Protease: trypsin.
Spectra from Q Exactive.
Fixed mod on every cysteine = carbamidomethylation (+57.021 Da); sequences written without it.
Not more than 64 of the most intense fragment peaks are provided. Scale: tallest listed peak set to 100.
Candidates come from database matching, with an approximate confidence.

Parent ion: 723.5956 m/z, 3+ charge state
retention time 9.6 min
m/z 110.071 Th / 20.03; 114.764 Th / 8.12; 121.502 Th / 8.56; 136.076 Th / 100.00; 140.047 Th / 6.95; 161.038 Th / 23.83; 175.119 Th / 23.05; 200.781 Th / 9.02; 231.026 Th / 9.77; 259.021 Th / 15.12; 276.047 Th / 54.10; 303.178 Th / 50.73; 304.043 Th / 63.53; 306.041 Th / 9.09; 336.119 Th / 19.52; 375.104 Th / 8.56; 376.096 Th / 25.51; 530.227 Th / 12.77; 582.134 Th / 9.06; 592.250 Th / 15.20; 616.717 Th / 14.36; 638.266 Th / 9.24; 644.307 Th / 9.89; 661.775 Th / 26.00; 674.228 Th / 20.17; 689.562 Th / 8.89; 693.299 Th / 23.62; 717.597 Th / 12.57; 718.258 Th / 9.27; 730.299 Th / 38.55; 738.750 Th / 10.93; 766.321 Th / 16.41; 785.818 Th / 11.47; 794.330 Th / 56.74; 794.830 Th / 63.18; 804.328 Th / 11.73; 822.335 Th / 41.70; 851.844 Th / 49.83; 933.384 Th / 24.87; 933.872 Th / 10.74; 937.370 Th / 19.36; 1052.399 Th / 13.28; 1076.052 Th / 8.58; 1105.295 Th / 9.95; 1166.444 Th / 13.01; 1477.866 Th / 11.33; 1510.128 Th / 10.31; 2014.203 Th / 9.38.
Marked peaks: no assignments
Hits: none found